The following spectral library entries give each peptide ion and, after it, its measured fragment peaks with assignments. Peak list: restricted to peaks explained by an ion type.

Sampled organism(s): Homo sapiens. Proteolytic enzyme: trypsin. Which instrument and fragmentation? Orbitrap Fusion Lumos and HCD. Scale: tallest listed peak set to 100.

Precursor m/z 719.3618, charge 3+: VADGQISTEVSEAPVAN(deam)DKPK
mz:171.112 ab:28 <b2+>,
mz:244.164 ab:9 <y2+>,
mz:286.138 ab:11 <b3+>,
mz:298.137 ab:6 <internal-EAP>,
mz:301.113 ab:12 <internal-DGQ>,
mz:330.166 ab:6 <internal-TEV>,
mz:372.259 ab:12 <y3+>,
mz:417.196 ab:5 <internal-STEV>,
mz:435.237 ab:44 <y8++>,
mz:470.753 ab:5 <y9++>,
mz:471.215 ab:12 <b5+>,
mz:487.284 ab:9 <y4+>,
mz:584.301 ab:11 <b6+>,
mz:626.311 ab:9 <internal-PVAN(deam)DK>,
mz:628.327 ab:7 <y12++>,
mz:673.348 ab:24 <y6+>,
mz:772.417 ab:9 <y7+>,
mz:786.885 ab:30 <y15++>,
mz:787.388 ab:36 <y15++ isotope>,
mz:843.428 ab:33 <y16++>,
mz:869.467 ab:100 <y8+>,
mz:901.421 ab:20 <b9+>,
mz:907.461 ab:6 <y17++>,
mz:927.450 ab:6 <y18-NH3++>,
mz:935.967 ab:16 <y18++>,
mz:940.504 ab:27 <y9+>,
mz:984.973 ab:10 <y19-NH3++>,
mz:993.481 ab:59 <y19++>,
mz:1000.486 ab:12 <b10+>,
mz:1028.999 ab:25 <y20++>,
mz:1069.540 ab:18 <y10+>,
mz:1156.576 ab:30 <y11+>,
mz:1255.643 ab:10 <y12+>,
mz:1287.589 ab:6 <b13+>,
mz:1572.772 ab:6 <y15+>
Reliability: 98%